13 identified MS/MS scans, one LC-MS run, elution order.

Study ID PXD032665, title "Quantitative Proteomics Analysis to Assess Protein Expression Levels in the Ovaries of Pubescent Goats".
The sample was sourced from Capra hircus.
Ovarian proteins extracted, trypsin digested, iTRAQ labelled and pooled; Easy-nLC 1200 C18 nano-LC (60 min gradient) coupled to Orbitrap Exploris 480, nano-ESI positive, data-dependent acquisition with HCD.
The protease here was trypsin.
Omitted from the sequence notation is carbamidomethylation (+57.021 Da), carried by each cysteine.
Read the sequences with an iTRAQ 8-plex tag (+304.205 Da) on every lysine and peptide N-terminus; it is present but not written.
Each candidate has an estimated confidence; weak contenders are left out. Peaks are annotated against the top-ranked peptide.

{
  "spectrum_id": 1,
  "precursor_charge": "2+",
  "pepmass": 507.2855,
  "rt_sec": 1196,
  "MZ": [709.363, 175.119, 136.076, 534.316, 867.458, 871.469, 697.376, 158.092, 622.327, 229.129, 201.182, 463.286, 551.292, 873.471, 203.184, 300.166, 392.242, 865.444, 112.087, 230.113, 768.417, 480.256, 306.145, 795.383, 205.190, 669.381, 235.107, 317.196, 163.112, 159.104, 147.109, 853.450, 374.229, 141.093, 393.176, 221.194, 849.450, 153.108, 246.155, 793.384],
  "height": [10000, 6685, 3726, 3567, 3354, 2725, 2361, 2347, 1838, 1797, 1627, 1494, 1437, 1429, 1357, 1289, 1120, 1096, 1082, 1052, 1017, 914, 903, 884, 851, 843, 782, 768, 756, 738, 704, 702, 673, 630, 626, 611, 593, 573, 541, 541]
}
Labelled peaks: 112.087 imm R-NH3; 136.076 imm Y; 158.092 y1-NH3; 175.119 y1; 229.129 y2-NH3; 235.107 internal AY; 246.155 y2; 300.166 y3-NH3; 306.145 internal AAY; 317.196 y3; 392.242 b1; 463.286 b2; 480.256 y4; 534.316 b3; 551.292 y5; 622.327 y6; 669.381 a4; 697.376 b4; 768.417 b5
Top candidate: SAAYAAR (very strong)
Cleavages seen: 6 of 6; Precursor neutral mass: 1012.556 Da; Residues the ladder does not order: none

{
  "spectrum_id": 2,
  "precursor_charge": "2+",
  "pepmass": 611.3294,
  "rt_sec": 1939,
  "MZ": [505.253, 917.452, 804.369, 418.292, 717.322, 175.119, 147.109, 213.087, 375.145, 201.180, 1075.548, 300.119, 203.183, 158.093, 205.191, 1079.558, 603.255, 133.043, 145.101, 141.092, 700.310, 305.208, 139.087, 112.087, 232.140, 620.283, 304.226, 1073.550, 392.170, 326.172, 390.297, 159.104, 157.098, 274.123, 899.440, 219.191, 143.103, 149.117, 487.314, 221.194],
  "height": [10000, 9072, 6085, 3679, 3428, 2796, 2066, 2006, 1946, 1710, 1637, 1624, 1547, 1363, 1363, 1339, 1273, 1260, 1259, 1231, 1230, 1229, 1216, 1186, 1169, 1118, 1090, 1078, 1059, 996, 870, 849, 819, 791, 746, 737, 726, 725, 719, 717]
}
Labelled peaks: 112.087 imm R-NH3; 133.043 imm C(cam); 158.093 y1-NH3; 175.119 y1; 213.087 internal PD; 232.140 y2; 274.123 internal LC; 300.119 internal SPD; 326.172 internal PDL; 375.145 y3-NH3; 390.297 a1; 392.170 y3; 418.292 b1; 487.314 b2-H2O; 505.253 y4; 603.255 y5-NH3; 620.283 y5; 700.310 y6-NH3; 804.369 y7
Top candidate: ISPDLCGR (very strong)
Cleavages seen: 6 of 7; Precursor neutral mass: 1220.644 Da; Residues the ladder does not order: S2-P3

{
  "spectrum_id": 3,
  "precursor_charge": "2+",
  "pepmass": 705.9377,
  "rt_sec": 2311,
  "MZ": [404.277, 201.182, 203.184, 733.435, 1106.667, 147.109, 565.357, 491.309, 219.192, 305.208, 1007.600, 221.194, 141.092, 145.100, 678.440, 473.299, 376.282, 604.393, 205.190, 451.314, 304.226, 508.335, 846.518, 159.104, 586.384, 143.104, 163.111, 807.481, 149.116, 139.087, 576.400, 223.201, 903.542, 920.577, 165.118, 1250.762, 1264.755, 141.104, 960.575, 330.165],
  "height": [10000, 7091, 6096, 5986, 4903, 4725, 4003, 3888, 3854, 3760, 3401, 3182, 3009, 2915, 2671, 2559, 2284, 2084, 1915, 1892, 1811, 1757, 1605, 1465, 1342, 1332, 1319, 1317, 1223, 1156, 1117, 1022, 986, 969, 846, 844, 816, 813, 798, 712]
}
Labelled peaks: 305.208 whole tag; 330.165 internal SLE; 376.282 a1; 404.277 b1; 451.314 y1; 473.299 b2-H2O; 491.309 b2; 508.335 y2; 565.357 y3; 576.400 a3; 586.384 b3-H2O; 604.393 b3; 678.440 y4; 733.435 b4; 807.481 y5; 846.518 b5; 903.542 b6; 1007.600 y7
Top candidate: VSLELGGK (very strong)
Cleavages seen: 7 of 7; Precursor neutral mass: 1409.861 Da; Residues the ladder does not order: none

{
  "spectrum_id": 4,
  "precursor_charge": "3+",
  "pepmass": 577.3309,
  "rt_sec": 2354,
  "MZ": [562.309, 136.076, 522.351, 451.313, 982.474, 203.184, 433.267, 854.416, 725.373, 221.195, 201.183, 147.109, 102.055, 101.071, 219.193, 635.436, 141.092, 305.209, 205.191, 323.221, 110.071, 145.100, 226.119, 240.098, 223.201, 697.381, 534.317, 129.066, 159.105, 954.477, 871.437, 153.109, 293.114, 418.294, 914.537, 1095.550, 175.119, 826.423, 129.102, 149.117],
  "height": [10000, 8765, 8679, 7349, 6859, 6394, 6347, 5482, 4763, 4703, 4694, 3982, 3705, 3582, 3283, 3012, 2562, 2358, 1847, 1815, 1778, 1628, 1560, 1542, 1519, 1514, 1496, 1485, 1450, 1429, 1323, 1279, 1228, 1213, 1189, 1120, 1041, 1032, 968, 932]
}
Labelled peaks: 101.071 imm Q; 102.055 imm E; 136.076 imm Y; 305.209 whole tag; 433.267 b1; 451.313 y1; 522.351 y2; 534.317 a2; 562.309 b2; 635.436 y3; 697.381 a3; 725.373 b3; 826.423 a4; 854.416 b4; 954.477 a5; 982.474 b5; 1095.550 b6
Top candidate: QEYEQLIAK (very strong)
Cleavages seen: 8 of 8; Precursor neutral mass: 1728.971 Da; Residues the ladder does not order: none

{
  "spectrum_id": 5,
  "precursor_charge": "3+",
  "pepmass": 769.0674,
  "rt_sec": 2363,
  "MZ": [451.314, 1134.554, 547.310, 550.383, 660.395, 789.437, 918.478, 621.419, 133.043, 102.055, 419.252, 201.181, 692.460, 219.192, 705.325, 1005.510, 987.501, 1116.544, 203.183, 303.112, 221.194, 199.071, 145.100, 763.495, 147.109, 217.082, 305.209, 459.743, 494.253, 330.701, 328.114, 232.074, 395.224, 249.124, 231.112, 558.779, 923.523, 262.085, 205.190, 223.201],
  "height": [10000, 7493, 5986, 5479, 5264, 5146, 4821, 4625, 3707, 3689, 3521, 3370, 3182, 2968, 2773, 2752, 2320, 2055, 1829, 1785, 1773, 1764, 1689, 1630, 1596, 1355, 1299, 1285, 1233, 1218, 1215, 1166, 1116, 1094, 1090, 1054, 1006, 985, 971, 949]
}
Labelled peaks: 102.055 imm E; 133.043 imm C(cam); 199.071 internal ES-H2O; 217.082 internal ES; 231.112 internal FT-H2O; 232.074 internal CA; 249.124 internal FT; 262.085 internal TC; 303.112 internal CAA; 305.209 whole tag; 419.252 b1; 451.314 y1; 547.310 b2; 550.383 y2; 621.419 y3; 660.395 b3; 692.460 y4; 763.495 y5; 789.437 b4; 918.478 b5; 923.523 y6; 987.501 b6-H2O; 1005.510 b6; 1116.544 b7-H2O; 1134.554 b7
Top candidate: NQLEESEFTCAAAVK (very strong)
Cleavages seen: 13 of 14; Precursor neutral mass: 2304.180 Da; Residues the ladder does not order: F8-T9

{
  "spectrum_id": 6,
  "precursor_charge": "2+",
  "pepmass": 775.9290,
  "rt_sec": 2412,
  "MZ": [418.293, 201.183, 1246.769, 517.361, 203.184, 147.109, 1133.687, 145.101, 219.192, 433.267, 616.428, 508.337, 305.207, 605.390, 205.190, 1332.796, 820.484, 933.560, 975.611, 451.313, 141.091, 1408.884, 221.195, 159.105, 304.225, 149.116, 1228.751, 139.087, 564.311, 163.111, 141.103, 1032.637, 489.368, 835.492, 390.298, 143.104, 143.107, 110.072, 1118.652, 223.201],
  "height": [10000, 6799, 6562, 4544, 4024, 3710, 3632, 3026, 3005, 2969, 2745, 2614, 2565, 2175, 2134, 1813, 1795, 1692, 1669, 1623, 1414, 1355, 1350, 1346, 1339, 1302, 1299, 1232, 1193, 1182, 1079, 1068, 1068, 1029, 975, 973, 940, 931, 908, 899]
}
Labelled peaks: 433.267 b1; 451.313 y1; 508.337 y2; 564.311 b2
Top candidate: QMFGQFGK (strong)
Cleavages seen: 4 of 7; Precursor neutral mass: 1549.843 Da; Residues the ladder does not order: F3-F6

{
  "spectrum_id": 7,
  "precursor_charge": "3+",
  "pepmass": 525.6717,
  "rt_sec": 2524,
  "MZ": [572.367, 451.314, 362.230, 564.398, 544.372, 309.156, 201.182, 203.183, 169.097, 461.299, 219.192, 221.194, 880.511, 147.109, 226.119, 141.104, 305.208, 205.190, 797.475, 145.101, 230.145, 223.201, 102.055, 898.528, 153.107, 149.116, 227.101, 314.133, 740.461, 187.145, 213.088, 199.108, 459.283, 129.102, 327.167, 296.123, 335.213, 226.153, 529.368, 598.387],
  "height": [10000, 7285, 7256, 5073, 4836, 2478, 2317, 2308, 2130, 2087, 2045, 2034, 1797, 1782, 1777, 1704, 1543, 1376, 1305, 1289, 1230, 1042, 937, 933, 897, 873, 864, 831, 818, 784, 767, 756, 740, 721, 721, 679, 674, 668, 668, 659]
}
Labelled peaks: 169.097 internal PA; 226.119 internal PAG; 305.208 whole tag; 362.230 b1; 451.314 y1; 459.283 b2; 544.372 a3; 564.398 y2; 572.367 b3; 598.387 y9-H2O++; 740.461 b5; 797.475 b6; 880.511 b7-H2O; 898.528 b7
Top candidate: GPLPAGTILK (very strong)
Cleavages seen: 8 of 9; Precursor neutral mass: 1573.993 Da; Residues the ladder does not order: P4-A5

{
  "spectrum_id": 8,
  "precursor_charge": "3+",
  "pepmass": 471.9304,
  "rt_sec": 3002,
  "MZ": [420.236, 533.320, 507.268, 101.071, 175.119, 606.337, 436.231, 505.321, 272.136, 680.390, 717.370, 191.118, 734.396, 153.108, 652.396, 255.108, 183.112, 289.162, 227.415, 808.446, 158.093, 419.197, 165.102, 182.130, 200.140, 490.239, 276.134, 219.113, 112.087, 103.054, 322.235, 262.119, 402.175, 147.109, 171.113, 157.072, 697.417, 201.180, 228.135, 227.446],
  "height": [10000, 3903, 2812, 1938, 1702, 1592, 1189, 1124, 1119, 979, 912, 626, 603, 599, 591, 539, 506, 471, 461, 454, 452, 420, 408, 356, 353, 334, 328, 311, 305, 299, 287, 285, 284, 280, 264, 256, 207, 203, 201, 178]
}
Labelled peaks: 101.071 imm Q; 112.087 imm R-NH3; 158.093 y1-NH3; 171.113 internal VA; 175.119 y1; 191.118 internal AF-CO; 200.140 internal QV-CO; 219.113 internal AF; 228.135 internal QV; 262.119 internal FN; 272.136 y2-NH3; 276.134 internal FQ; 289.162 y2; 420.236 b1; 436.231 y3; 490.239 y4-NH3; 507.268 y4; 533.320 b2; 606.337 y5; 652.396 a3; 680.390 b3; 717.370 y6-NH3; 734.396 y6; 808.446 b4
Top candidate: DLFQVAFNR (very strong)
Cleavages seen: 8 of 8; Precursor neutral mass: 1412.769 Da; Residues the ladder does not order: none

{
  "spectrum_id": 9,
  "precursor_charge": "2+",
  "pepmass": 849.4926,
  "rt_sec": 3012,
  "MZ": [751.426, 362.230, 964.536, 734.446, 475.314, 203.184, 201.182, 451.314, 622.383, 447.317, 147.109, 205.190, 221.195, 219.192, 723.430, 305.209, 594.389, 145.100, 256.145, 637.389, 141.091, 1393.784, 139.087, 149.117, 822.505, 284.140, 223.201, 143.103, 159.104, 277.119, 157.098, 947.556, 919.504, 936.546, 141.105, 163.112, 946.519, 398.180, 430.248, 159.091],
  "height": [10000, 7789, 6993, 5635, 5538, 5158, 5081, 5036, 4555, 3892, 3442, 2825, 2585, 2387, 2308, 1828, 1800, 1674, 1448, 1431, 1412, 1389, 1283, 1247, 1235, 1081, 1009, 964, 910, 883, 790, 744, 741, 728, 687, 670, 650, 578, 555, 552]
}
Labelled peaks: 159.091 imm W; 277.119 internal FE; 305.209 whole tag; 362.230 b1; 398.180 internal NPW; 447.317 a2; 451.314 y1; 475.314 b2; 594.389 a3; 622.383 b3; 637.389 y2; 723.430 a4; 734.446 y3; 751.426 b4; 936.546 a6; 946.519 b6-H2O; 947.556 y5; 964.536 b6
Top candidate: GLFEVNPWK (very strong)
Cleavages seen: 7 of 8; Precursor neutral mass: 1696.971 Da; Residues the ladder does not order: V5-N6

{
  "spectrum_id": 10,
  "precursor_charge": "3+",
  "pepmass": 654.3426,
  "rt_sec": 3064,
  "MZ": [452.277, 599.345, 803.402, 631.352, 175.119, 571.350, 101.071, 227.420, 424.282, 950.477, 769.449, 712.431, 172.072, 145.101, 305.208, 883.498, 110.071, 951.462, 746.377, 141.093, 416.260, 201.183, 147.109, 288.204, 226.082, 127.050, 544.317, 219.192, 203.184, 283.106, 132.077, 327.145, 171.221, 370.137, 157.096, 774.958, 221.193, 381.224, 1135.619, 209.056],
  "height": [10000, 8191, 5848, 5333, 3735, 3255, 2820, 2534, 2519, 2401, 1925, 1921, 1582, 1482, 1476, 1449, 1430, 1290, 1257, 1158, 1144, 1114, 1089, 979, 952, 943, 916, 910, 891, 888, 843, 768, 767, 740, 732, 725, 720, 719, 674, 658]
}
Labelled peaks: 101.071 imm Q; 172.072 internal GN; 175.119 y1; 288.204 y2; 416.260 y3; 424.282 a1; 452.277 b1; 544.317 y4; 571.350 a2; 599.345 b2; 631.352 y5; 712.431 b3; 746.377 y6; 769.449 b4; 803.402 y7; 883.498 b5; 950.477 y8
Top candidate: FFLGNQFGDSQQLR (very strong)
Cleavages seen: 13 of 13; Precursor neutral mass: 1960.006 Da; Residues the ladder does not order: none

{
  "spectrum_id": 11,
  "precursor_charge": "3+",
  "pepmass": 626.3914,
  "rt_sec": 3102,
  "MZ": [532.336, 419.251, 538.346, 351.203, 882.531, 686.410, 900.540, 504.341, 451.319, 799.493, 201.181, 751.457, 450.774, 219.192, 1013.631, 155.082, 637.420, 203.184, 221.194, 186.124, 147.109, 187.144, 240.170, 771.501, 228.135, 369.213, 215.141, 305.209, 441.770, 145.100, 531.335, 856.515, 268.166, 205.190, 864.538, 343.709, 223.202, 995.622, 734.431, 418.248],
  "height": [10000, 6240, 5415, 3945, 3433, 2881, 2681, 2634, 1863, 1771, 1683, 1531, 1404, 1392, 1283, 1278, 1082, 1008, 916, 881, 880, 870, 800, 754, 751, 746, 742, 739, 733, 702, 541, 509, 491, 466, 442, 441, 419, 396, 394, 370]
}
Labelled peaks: 155.082 internal PG; 228.135 internal LN; 268.166 internal IPG; 305.209 whole tag; 369.213 internal PGIT; 419.251 b1; 451.319 y1; 504.341 a2; 532.336 b2; 538.346 y2; 637.420 y3; 686.410 b4; 734.431 y4-NH3; 751.457 y4; 771.501 a5; 799.493 b5; 864.538 y5; 882.531 b6-H2O; 900.540 b6; 995.622 b7-H2O; 1013.631 b7
Top candidate: NIPGITLLNVSK (very strong)
Cleavages seen: 10 of 11; Precursor neutral mass: 1876.152 Da; Residues the ladder does not order: P3-G4

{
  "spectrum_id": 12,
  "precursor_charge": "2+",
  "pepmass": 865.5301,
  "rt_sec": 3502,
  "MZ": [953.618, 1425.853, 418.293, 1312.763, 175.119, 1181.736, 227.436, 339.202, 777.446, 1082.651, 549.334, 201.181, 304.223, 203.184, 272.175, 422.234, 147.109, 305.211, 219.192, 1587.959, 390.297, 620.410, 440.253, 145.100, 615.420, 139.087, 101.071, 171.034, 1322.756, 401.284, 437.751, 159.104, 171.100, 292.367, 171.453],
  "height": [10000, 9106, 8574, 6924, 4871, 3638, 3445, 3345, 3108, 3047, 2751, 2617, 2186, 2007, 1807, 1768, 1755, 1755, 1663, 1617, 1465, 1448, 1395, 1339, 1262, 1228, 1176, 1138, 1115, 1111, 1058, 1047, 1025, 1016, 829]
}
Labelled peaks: 101.071 imm Q; 175.119 y1; 305.211 whole tag; 339.202 internal PLQ; 390.297 a1; 401.284 y3; 418.293 b1; 440.253 internal PLQT; 549.334 b2; 615.420 y5; 620.410 a3; 777.446 b4; 953.618 y8; 1082.651 y9; 1181.736 y10; 1312.763 y11; 1425.853 b10-NH3
Top candidate: LMVEPLQTILIR (very strong)
Cleavages seen: 7 of 11; Precursor neutral mass: 1729.046 Da; Residues the ladder does not order: P5-Q7, T8-I9

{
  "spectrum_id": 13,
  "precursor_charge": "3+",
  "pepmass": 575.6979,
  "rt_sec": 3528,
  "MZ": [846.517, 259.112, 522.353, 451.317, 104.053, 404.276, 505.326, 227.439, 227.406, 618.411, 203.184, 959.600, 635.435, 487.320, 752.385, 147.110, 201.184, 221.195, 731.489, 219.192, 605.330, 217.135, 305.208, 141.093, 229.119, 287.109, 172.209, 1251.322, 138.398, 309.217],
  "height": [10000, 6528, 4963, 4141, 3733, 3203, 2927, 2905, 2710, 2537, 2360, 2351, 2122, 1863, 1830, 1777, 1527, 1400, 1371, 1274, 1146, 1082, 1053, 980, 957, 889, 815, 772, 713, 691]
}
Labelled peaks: 104.053 imm M; 229.119 internal LD; 305.208 whole tag; 404.276 b1; 451.317 y1; 487.320 b2-H2O; 505.326 b2; 522.353 y2; 618.411 b3; 635.435 y3; 731.489 b4; 846.517 b5; 959.600 b6
Top candidate: VTLLDLMIAK (very strong)
Cleavages seen: 9 of 9; Precursor neutral mass: 1724.072 Da; Residues the ladder does not order: none